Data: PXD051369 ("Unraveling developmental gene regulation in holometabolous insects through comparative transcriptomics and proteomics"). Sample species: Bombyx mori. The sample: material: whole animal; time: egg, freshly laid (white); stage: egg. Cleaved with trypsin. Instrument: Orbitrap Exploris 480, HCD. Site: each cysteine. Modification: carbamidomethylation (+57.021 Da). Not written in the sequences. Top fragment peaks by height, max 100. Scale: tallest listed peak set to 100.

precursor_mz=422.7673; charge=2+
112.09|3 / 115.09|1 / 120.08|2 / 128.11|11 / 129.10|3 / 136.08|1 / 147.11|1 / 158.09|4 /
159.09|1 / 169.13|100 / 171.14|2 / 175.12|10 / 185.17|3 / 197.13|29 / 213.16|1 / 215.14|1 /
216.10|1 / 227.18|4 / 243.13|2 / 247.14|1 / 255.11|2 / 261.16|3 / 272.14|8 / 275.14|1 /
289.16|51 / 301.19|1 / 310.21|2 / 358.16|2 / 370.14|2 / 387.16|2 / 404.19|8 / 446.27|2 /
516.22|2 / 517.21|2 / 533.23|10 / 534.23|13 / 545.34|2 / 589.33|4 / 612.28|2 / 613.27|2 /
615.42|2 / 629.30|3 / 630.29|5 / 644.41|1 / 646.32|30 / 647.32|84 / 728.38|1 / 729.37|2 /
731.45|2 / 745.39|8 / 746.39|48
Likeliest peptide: LSVVIASR - probable, 90%
PTMs: none
Error: +2.7 ppm
Matched intensity: 5%
From protein: Hemolin (A0A8R2M820)
Precursor neutral mass: 843.520 Da
Annotated peaks:
- Imm-R-NH3, 112.09
- y1-NH3, 158.09
- y1-NH3 iso1, 159.09
- y1, 175.12
- y4, 446.27
- y5, 545.34
- y6, 644.41
- y7, 731.45